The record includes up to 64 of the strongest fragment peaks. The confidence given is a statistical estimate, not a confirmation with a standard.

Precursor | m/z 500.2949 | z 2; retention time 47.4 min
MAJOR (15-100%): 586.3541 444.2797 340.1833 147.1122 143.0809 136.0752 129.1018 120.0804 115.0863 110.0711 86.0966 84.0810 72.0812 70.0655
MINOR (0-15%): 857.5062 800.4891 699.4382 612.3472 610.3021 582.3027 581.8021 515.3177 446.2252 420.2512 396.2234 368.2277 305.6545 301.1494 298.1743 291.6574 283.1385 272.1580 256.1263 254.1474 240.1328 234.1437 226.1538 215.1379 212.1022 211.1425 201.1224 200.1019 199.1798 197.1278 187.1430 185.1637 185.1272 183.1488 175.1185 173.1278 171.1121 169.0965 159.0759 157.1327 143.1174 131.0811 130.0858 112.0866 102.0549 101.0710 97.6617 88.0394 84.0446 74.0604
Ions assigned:
147.1122	y1 +K
234.1437	y2 +S
444.2797	y4 +PL
515.3177	y5 +A
586.3541	y6 +A
699.4382	y7 +L
800.4891	y8 +T
857.5062	y9 +G
143.0809	b2 +AA
200.1019	b3 +G
301.1494	b4 +T
129.1018	y1-H2O
130.0858	y1-NH3
420.2512	y9-H2O++
283.1385	b4-H2O
396.2234	b5-H2O
115.0863	a2
131.0811	int GT-CO
157.1327	int LA-CO
159.0759	int GT
169.0965	int AP
173.1278	int LS-CO
183.1488	int PL-CO
185.1272	int LA
187.1430	int TL-CO
197.1278	int TL-H2O
201.1224	int LS
211.1425	int PL
215.1379	int TL
240.1328	int AAP
254.1474	int GTL-H2O
272.1580	int GTL
298.1743	int PLS
70.0655	imm P
74.0604	imm T
84.0810	imm K-NH3
86.0966	imm L/I
Match: AAGTLAAPLSK (99%)
Modifications: none; Theoretical neutral mass: 998.5760 Da; Precursor error: -0.8 ppm; Share of listed intensity explained: 69%; Cleavages seen: 8 of 10; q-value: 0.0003; Neutral mass: 998.575 Da

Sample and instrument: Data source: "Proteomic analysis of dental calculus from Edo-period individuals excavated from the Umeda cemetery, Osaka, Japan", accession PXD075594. The digestion used trypsin. Spectra were acquired by HCD fragmentation; the instrument was Q Exactive Plus.